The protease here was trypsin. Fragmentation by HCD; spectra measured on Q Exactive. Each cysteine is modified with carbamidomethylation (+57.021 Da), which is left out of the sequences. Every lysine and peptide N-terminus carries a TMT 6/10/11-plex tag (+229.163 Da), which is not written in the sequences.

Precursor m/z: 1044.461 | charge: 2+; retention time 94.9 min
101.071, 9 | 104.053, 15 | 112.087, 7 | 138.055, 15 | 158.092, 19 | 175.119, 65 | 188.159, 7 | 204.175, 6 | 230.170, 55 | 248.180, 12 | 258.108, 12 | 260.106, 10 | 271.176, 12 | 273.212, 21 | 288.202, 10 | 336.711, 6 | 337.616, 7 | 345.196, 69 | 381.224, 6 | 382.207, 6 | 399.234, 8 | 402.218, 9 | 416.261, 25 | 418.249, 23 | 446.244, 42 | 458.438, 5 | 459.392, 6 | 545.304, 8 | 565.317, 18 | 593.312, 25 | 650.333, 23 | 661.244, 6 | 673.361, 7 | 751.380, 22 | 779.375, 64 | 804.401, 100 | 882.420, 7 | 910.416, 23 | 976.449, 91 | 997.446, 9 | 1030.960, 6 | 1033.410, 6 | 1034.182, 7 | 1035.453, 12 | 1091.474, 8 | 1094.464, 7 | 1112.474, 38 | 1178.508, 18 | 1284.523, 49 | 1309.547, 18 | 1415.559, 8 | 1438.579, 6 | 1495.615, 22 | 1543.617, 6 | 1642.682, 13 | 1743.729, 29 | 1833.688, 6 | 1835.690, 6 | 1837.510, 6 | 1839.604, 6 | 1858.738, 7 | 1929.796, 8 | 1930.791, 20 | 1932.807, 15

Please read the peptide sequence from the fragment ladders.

The neutral mass of the precursor (m/z 1044.461, 2+) is 2086.907 Da.

Take water plus a proton (19.018) as the start and read the y series from the C-terminus:
y1 175.119: +156.101 = R
y2 288.202: +113.083 = L/I
y3 416.261: +128.059 = Q
y4 545.304: +129.043 = E
y5 673.361: +128.057 = Q
y6 804.401: +131.040 = M
y8 976.449: +172.048 = a gap that could be D + G
y9 1091.474: +115.025 = D
y10 1178.508: +87.034 = S
y11 1309.547: +131.039 = M
y12 1438.579: +129.032 = E
y13 1495.615: +57.036 = G
y14 1642.682: +147.067 = F
y15 1743.729: +101.047 = T
MH+ minus the last y ion: 344.19 = D with the terminal +229.16

b-ion series, N-terminus onward, starting at 1.007 (a proton):
b1 345.196: +344.189 = D with the terminal +229.16
b2 446.244: +101.048 = T
b3 593.312: +147.068 = F
b4 650.333: +57.021 = G
b5 779.375: +129.042 = E
b6 910.416: +131.041 = M
b7 997.446: +87.030 = S
b8 1112.474: +115.028 = D
b10 1284.523: +172.049 = a gap that could be D + G
b11 1415.559: +131.036 = M
b12 1543.617: +128.058 = Q

From these steps alone: DTFGEMSD[gap 172.049]MQEQLR. Read L as L or I.

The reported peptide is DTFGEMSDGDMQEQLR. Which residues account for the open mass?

- GD: calculated 172.048, observed 172.049
Whole peptide: calculated 2086.914 Da, measured 2086.907.

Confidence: 99%
Fragment annotation:
- 804.401: y6
- 976.449: y8
- 345.196: b1
- 175.119: y1
- 779.375: b5
- 230.170: intact tag
- 1284.523: b10
- 446.244: b2
- 1112.474: b8
- 1743.729: y15
- 416.261: y3
- 593.312: b3
- 650.333: b4
- 418.249: a2
- 910.416: b6
- 1495.615: y13
- 751.380: a5
- 158.092: y1-NH3
- 1178.508: y10
- 1309.547: y11
- 565.317: a3
- 104.053: immonium M
- 1642.682: y14
- 271.176: y2-NH3
- 258.108: internal-QE
- 1035.453: p-H2O++
- 288.202: y2
- 260.106: internal-MQ
- 997.446: b7
- 101.071: immonium Q
- 399.234: y3-NH3
- 1415.559: b11
- 545.304: y4
- 1091.474: y9
- 673.361: y5
- 112.087: immonium R-NH3
- 882.420: a6
- 1094.464: b8-H2O
- 1543.617: b12
- 1438.579: y12